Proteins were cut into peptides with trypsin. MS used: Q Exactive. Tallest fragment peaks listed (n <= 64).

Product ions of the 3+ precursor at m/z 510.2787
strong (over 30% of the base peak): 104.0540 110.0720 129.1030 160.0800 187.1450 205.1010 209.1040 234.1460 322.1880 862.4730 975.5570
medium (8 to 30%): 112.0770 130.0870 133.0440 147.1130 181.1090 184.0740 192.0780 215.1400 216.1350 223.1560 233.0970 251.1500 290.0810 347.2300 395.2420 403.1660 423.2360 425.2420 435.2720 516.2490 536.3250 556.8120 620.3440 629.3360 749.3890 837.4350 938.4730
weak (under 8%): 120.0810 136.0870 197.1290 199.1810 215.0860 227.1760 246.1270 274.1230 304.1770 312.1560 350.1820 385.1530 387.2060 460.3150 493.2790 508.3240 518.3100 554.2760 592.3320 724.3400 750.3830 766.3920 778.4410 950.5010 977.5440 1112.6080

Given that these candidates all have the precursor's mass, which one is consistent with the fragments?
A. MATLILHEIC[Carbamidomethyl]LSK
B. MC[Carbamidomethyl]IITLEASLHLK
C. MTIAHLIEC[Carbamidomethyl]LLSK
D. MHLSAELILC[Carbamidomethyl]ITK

Answer: C, MTIAHLIEC[Carbamidomethyl]LLSK.

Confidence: firm
Annotation:
147.1130: y1
234.1460: y2
347.2300: y3
460.3150: y4
620.3440: y5
749.3890: y6
862.4730: y7
975.5570: y8
1112.6080: y9
556.8120: y9²⁺
592.3320: y10²⁺
233.0970: b2
554.2760: b5
129.1030: y1-H2O
130.0870: y1-NH3
216.1350: y2-H2O
215.0860: b2-H2O
205.1010: a2
181.1090: AH-CO internal
187.1450: TI-CO internal
197.1290: TI-H2O internal
199.1810: LI-CO internal
209.1040: AH internal
215.1400: TI internal
223.1560: HL-CO internal
227.1760: LI internal
246.1270: C[Carbamidomethyl]L-CO internal
251.1500: HL internal
274.1230: C[Carbamidomethyl]L internal
290.0810: EC[Carbamidomethyl] internal
322.1880: IAH internal
385.1530: IEC[Carbamidomethyl]-H2O internal
387.2060: C[Carbamidomethyl]LL internal
403.1660: IEC[Carbamidomethyl] internal
423.2360: TIAH internal
435.2720: IAHL internal
493.2790: HLIE internal
516.2490: LIEC[Carbamidomethyl] internal
104.0540: imm. M
110.0720: imm. H
133.0440: imm. C(cam)